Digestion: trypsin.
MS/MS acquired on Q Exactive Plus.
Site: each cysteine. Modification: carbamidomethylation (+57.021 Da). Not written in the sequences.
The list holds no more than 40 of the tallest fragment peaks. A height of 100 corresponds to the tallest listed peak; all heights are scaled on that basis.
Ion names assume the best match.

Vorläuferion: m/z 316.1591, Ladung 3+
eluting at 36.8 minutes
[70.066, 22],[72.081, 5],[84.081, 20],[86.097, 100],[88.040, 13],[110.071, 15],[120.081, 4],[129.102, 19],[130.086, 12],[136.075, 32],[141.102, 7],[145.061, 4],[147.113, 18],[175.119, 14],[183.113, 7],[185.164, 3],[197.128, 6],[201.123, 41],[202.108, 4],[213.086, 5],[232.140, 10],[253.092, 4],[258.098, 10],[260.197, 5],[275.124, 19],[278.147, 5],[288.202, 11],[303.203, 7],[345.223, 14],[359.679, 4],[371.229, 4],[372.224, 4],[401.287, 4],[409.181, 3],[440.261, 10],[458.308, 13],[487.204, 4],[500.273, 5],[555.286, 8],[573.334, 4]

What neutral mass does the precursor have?
945.455 Da, found by subtracting 1.00728 from the m/z and multiplying the difference by 3.

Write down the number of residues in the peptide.
The peptide is 8 residues long.

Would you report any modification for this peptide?
No, none.

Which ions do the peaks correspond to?
y1 (147.11), y3 (303.20), y4 (440.26), y5 (555.29), y5++ (278.15), y6++ (359.68), y1-H2O (129.10), y1-NH3 (130.09), a1 (88.04), a2 (201.12), int. DH (253.09), int. DHGV (409.18), imm(V) (72.08), imm(K-NH3) (84.08), imm(L/I) (86.10), imm(H) (110.07), imm(Y) (136.08)

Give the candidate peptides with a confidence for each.
DLYDHGVK
Posterior probability: 99%
Probably mixed in: HHPDILGR/3 at m/z 315.51, with y1 (175.12), y2 (232.14), b2 (275.12), y3 (345.22), y4 (458.31), b4 (487.20), y5 (573.33)